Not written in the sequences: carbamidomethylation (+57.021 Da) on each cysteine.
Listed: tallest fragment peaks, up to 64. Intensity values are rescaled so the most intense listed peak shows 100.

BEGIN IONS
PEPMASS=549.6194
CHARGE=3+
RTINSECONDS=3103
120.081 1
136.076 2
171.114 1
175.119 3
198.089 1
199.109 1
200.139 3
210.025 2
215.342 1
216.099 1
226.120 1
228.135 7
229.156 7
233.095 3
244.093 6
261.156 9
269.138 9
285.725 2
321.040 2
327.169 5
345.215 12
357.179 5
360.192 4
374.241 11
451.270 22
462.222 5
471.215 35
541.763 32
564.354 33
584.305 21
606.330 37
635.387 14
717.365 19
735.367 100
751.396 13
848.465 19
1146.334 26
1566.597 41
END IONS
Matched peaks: 261.156 y(2) | 374.241 y(3) | 606.330 y(5) | 735.367 y(6) | 848.465 y(7) | 228.135 b(2) | 584.305 b(5) | 717.365 y(6)-H2O | 200.139 a(2) | 198.089 internal SQ-H2O | 216.099 internal SQ | 233.095 internal TM | 244.093 internal QD | 357.179 internal DQI
Best match: VQDQISQIETMLNK
Confidence: 0.99
Mods: none; Calculated mass: 1645.8345 Da; Precursor error: +1.1 ppm; Explained intensity: 46%; Bonds covered: 7 of 13; From protein: Sugar ABC transporter, substrate-binding protein (CMN_00839, A0AAI8ZGW6); Residues: 84-97; Precursor neutral mass: 1645.836 Da

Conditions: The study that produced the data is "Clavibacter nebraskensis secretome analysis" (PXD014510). The origin of the sample is Clavibacter nebraskensis NCPPB 2581. The proteins underwent trypsin digestion. Acquisition was done on Q Exactive.